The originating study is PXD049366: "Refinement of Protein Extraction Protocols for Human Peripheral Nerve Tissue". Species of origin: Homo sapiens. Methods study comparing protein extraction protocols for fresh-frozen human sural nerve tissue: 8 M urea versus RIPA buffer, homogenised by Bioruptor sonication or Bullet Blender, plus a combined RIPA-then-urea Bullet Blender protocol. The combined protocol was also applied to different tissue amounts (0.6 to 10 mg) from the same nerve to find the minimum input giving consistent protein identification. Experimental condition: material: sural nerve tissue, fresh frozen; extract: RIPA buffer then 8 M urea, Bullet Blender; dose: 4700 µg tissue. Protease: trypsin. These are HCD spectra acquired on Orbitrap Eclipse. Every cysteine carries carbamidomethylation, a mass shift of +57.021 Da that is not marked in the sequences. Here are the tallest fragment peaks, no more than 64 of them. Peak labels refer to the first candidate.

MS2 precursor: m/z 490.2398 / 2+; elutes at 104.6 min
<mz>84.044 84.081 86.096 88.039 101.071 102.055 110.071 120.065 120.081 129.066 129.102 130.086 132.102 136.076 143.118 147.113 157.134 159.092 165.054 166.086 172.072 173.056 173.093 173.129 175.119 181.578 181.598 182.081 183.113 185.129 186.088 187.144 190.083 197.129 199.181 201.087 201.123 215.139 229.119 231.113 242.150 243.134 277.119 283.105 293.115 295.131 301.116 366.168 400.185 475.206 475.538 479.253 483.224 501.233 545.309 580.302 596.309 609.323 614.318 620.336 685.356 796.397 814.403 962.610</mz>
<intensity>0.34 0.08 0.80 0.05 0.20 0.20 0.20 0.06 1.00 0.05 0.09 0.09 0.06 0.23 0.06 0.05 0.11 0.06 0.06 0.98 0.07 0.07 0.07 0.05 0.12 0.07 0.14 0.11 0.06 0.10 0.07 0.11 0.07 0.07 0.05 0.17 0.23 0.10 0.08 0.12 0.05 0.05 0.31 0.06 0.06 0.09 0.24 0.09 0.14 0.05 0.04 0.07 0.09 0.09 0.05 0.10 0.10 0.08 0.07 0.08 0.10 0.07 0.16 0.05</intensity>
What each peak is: 166.086: y1; 295.131: y2; 366.168: y3; 479.253: y4; 580.302: y5; 173.056: b2; 301.116: b3; 400.185: b4; 501.233: b5; 614.318: b6; 685.356: b7; 814.403: b8; 277.119: y2-H2O; 283.105: b3-H2O; 483.224: b5-H2O; 596.309: b6-H2O; 88.039: a1; 157.134: internal LA-CO; 173.093: internal AE-CO; 173.129: internal VT-CO; 183.113: internal VT-H2O; 185.129: internal LA; 186.088: internal GQ; 187.144: internal TL-CO; 197.129: internal TL-H2O; 201.087: internal AE; 201.123: internal VT; 215.139: internal TL; 84.044: immonium E-H2O; 86.096: immonium L/I; 101.071: immonium Q; 102.055: immonium E; 120.081: immonium F
Shortlist: {"DGQVTLAEF": "99%"}
Monoisotopic mass: 978.4658 Da
Error: -0.8 ppm
Bonds covered: 7 of 8
Protein: Calcyphosin (CAPS, Q13938)
Cleavage: one end was not made by the enzyme
Stretches of unproven order: D1-G2